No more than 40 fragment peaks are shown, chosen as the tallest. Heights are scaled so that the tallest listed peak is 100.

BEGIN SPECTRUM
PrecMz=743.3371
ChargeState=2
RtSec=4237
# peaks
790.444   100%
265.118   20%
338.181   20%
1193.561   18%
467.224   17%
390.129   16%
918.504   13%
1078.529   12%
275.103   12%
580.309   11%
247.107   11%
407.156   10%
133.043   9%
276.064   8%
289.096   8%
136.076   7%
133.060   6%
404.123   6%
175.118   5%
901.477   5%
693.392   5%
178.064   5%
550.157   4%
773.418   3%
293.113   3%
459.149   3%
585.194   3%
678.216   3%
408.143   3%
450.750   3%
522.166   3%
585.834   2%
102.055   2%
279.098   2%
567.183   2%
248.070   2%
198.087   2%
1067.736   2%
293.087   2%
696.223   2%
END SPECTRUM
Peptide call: EYDC[Carbamidomethyl]QPLLEYR
Probability: 0.99
Error: -0.6 ppm; Explained intensity: 87%; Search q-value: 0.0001; Protein's organism: Marchantia polymorpha
Annotation:
102.06 a1
133.04 Imm-C(cam)
136.08 Imm-Y
175.12 y1
248.07 DC[Carbamidomethyl]-28 internal
265.12 a2
275.10 b2-18
276.06 DC[Carbamidomethyl] internal
279.10 YD internal
289.10 C[Carbamidomethyl]Q internal
293.11 b2
338.18 y2
390.13 b3-18
404.12 DC[Carbamidomethyl]Q internal
408.14 b3
450.75 y7-18^2
467.22 y3
550.16 b4-18
567.18 YDC[Carbamidomethyl]Q internal
580.31 y4
678.22 b5-18
693.39 y5
696.22 b5
773.42 y6-17
790.44 y6
901.48 y7-17
918.50 y7
1078.53 y8
1193.56 y9

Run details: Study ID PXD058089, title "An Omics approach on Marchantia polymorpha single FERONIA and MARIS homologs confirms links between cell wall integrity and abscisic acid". The sample derives from Marchantia polymorpha. Digestion: trypsin. The instrument was Q Exactive Plus, and the fragmentation method was HCD.